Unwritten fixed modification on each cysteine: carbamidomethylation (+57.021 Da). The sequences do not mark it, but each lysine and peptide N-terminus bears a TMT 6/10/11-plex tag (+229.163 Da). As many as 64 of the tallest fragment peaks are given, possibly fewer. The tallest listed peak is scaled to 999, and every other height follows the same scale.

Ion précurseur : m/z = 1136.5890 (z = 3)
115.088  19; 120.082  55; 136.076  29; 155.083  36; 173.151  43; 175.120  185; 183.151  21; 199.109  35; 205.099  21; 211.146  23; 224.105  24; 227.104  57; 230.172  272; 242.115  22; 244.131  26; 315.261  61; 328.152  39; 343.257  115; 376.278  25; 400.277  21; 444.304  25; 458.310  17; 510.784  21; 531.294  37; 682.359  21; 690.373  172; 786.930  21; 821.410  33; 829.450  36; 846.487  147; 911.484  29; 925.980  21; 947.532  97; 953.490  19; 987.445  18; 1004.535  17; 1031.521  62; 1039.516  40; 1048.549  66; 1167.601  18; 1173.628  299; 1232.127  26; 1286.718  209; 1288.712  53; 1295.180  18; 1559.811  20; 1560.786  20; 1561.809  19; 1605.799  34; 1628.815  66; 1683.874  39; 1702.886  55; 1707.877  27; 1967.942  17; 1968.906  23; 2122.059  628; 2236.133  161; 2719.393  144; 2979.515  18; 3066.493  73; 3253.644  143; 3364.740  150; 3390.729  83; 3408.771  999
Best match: LTMDMARPGSTPLTFGTDLPETPGSFGILR (highly likely)
Chemical formula: C148[13C]4H244N37[15N]O46S2
Theoretical neutral mass: 3406.7468 Da
Mass error: -0.5 ppm
Explained intensity: 53%
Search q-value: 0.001
Species: Cupriavidus necator
Observed mass: 3406.745 Da
Order not shown by the fragments: M3-D4, A6-R7, P8-F15, T17-D18, P20-E21, P23-F26, G27-I28
Ion assignments: {"120.082": "imm F", "155.083": "int PG", "175.120": "y1", "183.151": "int PL-CO", "199.109": "int TP", "205.099": "int FG", "211.146": "int PL", "224.105": "int PGS-H2O", "227.104": "int PE", "230.172": "tag ion", "242.115": "int PGS", "315.261": "a1", "328.152": "int PET", "343.257": "b1", "444.304": "b2", "458.310": "y4", "690.373": "b4", "821.410": "b5", "829.450": "y8-NH3", "846.487": "y8", "947.532": "y9", "953.490": "b16²⁺", "1031.521": "b7-NH3", "1048.549": "b7", "1173.628": "y11", "1286.718": "y12", "1559.811": "y15", "1560.786": "b28²⁺", "1683.874": "b14-H2O", "2122.059": "b18"}

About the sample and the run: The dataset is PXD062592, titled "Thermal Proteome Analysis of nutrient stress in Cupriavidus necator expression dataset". Sample source (organism): Cupriavidus necator H16. Sample conditions: strain: H16; material: cells. Digested with trypsin. What were the spectra measured on? Q Exactive. These are deconvoluted peaks, so an ion of higher charge, the precursor included, can appear at its 1+ m/z.